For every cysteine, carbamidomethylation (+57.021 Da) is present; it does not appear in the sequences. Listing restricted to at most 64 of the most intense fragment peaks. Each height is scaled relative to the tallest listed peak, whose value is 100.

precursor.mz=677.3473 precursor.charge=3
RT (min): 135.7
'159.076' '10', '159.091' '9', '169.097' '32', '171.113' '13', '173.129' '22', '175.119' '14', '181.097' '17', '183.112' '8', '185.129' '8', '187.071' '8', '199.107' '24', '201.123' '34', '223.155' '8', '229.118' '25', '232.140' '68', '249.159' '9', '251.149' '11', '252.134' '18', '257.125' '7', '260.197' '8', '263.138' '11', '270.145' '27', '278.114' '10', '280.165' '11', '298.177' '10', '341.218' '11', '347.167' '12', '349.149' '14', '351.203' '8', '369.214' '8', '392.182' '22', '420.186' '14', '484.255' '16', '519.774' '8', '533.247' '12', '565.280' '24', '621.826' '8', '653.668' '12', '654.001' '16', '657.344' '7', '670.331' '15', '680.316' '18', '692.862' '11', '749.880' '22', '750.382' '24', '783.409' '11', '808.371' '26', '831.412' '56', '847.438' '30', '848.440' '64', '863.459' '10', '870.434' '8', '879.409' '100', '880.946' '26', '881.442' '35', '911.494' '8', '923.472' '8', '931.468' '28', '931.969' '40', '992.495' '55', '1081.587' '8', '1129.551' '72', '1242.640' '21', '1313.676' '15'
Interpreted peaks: 159.091 (W immonium); 169.097 (b2); 171.113 (internal PT-CO); 173.129 (internal TV-CO); 175.119 (y1); 181.097 (internal PT-H2O); 183.112 (internal TV-H2O); 185.129 (internal AI); 199.107 (internal PT); 201.123 (internal TV); 223.155 (internal IH-CO); 232.140 (y2); 251.149 (internal IH); 252.134 (b3-H2O); 257.125 (internal NAA); 263.138 (internal VY); 270.145 (b3); 278.114 (internal YN); 280.165 (internal PTV-H2O); 298.177 (internal PTV); 341.218 (a4); 347.167 (y3); 349.149 (internal YNA); 351.203 (b4-H2O); 369.214 (b4); 420.186 (internal YNAA); 519.774 (b10²⁺); 533.247 (y4); 565.280 (y9²⁺); 621.826 (y10²⁺); 653.668 (y17³⁺); 654.001 (y17³⁺+i); 657.344 (y11²⁺); 680.316 (y5); 692.862 (y12²⁺); 749.880 (y13²⁺); 750.382 (y13²⁺+i); 808.371 (y6); 831.412 (y14²⁺); 879.409 (y7); 880.946 (y15²⁺); 881.442 (y15²⁺+i); 931.468 (y16²⁺); 931.969 (y16²⁺+i); 992.495 (y8); 1129.551 (y9); 1242.640 (y10); 1313.676 (y11)
Call: APTVYNAAIHIAQFWDGR (almost certain, 99%)
Formula: C94H136N26O25
Calculated monoisotopic mass: 2029.0170 Da
Error: +1.5 ppm
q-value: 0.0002
From protein: Cytochrome c peroxidase (cpx, O66533)
Taxon: Aquifex aeolicus
Peptide ends: one end was not made by the enzyme
Stretches of unproven order: none

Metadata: Organism of origin: Aquifex aeolicus. Experimental condition: strain: VF5; material: cells; medium: SME mineral medium with thiosulfate under H2/CO2; time: late exponential phase; extract: total protein extract (5% SDS), S-Trap digestion. Protease used: trypsin. Tandem mass spectra were obtained on Q Exactive by means of HCD fragmentation.